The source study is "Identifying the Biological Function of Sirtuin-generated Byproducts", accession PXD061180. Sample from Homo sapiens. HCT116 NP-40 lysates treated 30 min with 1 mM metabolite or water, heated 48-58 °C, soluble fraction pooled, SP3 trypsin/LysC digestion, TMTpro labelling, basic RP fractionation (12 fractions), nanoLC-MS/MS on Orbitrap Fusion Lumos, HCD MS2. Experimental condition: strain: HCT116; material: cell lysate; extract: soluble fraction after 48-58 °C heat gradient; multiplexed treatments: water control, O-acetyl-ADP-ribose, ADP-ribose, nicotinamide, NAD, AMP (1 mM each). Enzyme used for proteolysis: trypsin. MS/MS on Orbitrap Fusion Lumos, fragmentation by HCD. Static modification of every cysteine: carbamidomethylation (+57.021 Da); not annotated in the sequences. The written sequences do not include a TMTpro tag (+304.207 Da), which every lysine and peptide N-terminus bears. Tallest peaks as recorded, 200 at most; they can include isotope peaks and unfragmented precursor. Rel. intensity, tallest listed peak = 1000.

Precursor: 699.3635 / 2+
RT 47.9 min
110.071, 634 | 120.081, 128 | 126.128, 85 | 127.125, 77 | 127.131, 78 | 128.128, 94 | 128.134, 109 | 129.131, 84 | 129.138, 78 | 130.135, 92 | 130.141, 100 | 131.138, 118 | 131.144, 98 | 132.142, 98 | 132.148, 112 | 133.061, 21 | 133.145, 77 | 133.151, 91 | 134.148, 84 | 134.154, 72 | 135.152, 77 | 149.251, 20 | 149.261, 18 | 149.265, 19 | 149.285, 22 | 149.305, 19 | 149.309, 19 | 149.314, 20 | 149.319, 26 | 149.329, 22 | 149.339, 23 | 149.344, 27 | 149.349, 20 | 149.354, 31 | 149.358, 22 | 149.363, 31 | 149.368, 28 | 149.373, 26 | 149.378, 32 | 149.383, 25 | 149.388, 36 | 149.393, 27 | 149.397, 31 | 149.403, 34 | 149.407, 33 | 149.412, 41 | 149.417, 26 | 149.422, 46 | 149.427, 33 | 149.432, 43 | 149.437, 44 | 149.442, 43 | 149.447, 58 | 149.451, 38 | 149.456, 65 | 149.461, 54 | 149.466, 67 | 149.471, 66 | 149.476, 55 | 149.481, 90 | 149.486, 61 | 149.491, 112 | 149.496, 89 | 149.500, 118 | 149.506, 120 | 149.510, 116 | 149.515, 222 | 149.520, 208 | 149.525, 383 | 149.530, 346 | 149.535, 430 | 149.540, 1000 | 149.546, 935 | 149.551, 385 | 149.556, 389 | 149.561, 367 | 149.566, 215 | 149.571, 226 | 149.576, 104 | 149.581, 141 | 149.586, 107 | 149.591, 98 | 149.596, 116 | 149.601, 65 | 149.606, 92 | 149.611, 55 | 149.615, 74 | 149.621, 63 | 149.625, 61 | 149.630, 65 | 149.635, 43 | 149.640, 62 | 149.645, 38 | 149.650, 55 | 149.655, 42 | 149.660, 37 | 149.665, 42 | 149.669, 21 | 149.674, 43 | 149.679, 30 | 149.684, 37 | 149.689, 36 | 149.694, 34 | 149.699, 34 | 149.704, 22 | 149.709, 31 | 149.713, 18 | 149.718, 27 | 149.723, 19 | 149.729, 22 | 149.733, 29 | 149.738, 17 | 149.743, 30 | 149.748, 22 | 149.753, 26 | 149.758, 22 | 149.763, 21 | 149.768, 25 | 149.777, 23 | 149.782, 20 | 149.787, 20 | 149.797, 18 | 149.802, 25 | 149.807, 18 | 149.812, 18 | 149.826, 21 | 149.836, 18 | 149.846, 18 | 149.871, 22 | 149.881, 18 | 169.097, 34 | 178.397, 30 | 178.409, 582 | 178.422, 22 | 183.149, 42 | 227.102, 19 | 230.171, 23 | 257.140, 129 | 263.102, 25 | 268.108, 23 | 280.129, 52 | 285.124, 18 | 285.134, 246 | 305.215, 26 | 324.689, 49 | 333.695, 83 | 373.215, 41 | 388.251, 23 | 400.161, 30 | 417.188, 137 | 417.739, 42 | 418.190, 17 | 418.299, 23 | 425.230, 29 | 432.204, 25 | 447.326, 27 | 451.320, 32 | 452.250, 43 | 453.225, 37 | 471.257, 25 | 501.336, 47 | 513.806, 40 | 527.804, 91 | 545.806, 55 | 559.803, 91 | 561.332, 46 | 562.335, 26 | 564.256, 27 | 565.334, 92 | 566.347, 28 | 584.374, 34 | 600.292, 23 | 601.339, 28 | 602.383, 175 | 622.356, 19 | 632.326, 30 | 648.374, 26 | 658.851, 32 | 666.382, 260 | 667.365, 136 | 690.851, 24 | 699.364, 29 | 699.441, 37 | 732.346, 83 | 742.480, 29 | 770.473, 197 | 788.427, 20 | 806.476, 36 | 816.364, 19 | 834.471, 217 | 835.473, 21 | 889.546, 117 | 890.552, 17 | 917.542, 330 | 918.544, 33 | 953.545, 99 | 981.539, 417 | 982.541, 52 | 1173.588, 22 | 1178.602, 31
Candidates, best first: {"M[+15.9949]LTPAFHFN": "low"}
Peak assignments: [(110.071, "imm(H)"), (120.081, "imm(F)"), (126.128, "tag reporter"), (127.125, "tag reporter"), (127.131, "tag reporter"), (128.128, "tag reporter"), (128.134, "tag reporter"), (129.131, "tag reporter"), (129.138, "tag reporter"), (130.135, "tag reporter"), (130.141, "tag reporter"), (131.138, "tag reporter"), (131.144, "tag reporter"), (132.142, "tag reporter"), (132.148, "tag reporter"), (133.145, "tag reporter"), (133.151, "tag reporter"), (134.148, "tag reporter"), (134.154, "tag reporter"), (135.152, "tag reporter"), (263.102, "y2-NH3"), (280.129, "y2"), (305.215, "cleaved tag"), (400.161, "y3-NH3"), (417.188, "y3"), (418.190, "y3 isotope"), (452.250, "b1"), (501.336, "b2-CH4SO"), (559.803, "b7^2"), (564.256, "y4"), (565.334, "b2"), (602.383, "b3-CH4SO"), (648.374, "b3-H2O"), (666.382, "b3"), (667.365, "precursor-CH4SO^2"), (690.851, "precursor-NH3^2"), (699.364, "precursor^2"), (732.346, "y6"), (770.473, "b5-CH4SO"), (806.476, "a5"), (816.364, "y7-NH3"), (834.471, "b5"), (835.473, "b5 isotope"), (917.542, "b6-CH4SO"), (918.544, "b6-CH4SO isotope"), (953.545, "a6"), (981.539, "b6"), (982.541, "b6 isotope")]